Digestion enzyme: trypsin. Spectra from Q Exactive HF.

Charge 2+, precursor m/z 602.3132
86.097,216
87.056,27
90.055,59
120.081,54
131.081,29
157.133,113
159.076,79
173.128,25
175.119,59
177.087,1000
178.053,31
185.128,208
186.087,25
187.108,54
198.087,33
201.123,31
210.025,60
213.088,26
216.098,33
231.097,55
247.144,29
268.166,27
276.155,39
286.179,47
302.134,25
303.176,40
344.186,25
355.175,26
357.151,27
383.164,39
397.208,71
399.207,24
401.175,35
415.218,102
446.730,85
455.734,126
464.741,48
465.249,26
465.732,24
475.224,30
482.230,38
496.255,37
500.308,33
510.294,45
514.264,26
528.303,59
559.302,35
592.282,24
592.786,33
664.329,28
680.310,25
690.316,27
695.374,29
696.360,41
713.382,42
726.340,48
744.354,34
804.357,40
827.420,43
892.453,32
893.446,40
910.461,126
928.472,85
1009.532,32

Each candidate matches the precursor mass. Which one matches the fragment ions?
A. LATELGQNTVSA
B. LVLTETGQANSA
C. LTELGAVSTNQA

A fits best.

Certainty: 0.99
Fragment matches:
86.097  imm(L/I)
87.056  imm(N)
90.055  y1
157.133  a2
159.076  y2-18
173.128  int TV-28
177.087  y2
185.128  b2
186.087  int GQ
187.108  int VS
198.087  int NT-18
201.123  int TV
213.088  int TE-18
216.098  int NT
231.097  int TE
268.166  b3-18
276.155  y3
286.179  b3
302.134  int ATE
397.208  b4-18
401.175  int GQNT
415.218  b4
500.308  a5
510.294  b5-18
528.303  b5
695.374  b7-18
696.360  b7-17
713.382  b7
827.420  b8
910.461  b9-18
928.472  b9
1009.532  b10-18